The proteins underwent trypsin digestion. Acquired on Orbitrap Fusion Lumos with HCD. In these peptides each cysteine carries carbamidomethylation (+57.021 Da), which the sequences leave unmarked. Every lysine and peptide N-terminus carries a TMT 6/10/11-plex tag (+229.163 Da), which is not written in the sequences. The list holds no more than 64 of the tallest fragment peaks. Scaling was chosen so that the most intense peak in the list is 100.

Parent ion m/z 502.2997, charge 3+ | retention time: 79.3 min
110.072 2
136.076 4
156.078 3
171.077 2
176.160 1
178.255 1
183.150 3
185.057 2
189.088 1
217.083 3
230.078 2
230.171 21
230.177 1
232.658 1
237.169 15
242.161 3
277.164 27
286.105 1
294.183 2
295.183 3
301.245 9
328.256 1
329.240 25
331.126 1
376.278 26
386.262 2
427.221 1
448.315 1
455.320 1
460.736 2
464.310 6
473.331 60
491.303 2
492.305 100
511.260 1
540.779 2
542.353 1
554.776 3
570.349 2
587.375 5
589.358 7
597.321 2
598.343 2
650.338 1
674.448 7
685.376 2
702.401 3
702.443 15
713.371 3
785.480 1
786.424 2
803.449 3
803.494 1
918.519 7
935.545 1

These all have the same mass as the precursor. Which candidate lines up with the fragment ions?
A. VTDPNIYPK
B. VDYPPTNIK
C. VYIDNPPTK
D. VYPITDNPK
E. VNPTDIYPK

Answer: D
Compare the matched b and y ions: 4 for A, 2 for B, 4 for C, 12 for D and 4 for E.

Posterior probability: 0.99
Fragment matches: 376.278: y1, 473.331: y2, 237.169: y2(2+), 587.375: y3, 702.401: y4, 803.449: y5, 329.240: b1, 492.305: b2, 589.358: b3, 702.443: b4, 803.494: b5, 918.519: b6, 455.320: y2-H2O, 570.349: y3-NH3, 685.376: y4-NH3, 786.424: y5-NH3, 785.480: b5-H2O, 301.245: a1, 464.310: a2, 674.448: a4, 189.088: int(TD-CO), 217.083: int(TD), 230.078: int(DN), 331.126: int(TDN), 427.221: int(PITD), 136.076: Y immonium, 230.171: cleaved tag